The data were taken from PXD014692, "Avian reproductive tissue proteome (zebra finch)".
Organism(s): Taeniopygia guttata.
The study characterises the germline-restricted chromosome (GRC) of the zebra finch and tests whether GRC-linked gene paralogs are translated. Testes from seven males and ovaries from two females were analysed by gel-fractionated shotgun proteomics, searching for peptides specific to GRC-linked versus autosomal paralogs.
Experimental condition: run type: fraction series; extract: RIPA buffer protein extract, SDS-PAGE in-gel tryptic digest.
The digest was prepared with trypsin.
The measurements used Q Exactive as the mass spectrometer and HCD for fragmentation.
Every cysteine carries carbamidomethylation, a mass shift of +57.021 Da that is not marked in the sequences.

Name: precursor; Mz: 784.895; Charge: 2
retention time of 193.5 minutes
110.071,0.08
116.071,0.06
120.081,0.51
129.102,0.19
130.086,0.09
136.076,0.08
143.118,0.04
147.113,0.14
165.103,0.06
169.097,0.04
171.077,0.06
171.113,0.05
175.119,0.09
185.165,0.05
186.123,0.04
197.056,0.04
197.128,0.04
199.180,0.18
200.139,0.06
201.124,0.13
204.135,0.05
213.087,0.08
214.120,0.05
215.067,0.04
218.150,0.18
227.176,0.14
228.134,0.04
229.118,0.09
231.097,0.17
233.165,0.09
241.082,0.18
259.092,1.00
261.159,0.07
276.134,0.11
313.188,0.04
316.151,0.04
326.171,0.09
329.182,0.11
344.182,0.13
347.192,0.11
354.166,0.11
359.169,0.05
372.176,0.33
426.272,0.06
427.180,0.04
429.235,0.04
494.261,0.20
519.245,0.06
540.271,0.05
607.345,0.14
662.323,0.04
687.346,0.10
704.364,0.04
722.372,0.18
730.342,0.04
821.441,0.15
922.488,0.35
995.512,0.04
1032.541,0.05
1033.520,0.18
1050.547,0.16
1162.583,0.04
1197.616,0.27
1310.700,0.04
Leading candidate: (ac)-TDIFQTVDLFEAK (0.85); else none of these (0.15)
Theoretical neutral mass: 1567.7770 Da; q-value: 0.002; Source protein: Transgelin (TAGLN, B5FXC3); Organism: Taeniopygia guttata; Neutral mass: 1567.775 Da; Order taken from the database: T1-D2
Assigned peaks:
116.071 a1
120.081 imm F
129.102 y1-H2O
130.086 y1-NH3
147.113 y1
200.139 y2-H2O
201.124 y2-NH3
218.150 y2
229.118 internal-DI
231.097 a2
233.165 internal-IF-CO
241.082 b2-H2O
259.092 b2
261.159 internal-IF
276.134 internal-FQ
316.151 internal-TVD
329.182 y3-H2O
344.182 a3
347.192 y3
354.166 b3-H2O
372.176 b3
429.235 internal-TVDL
494.261 y4
519.245 b4
607.345 y5
704.364 y6-H2O
722.372 y6
730.342 b6-H2O
821.441 y7
922.488 y8
1032.541 y9-H2O
1033.520 y9-NH3
1050.547 y9
1197.616 y10
1310.700 y11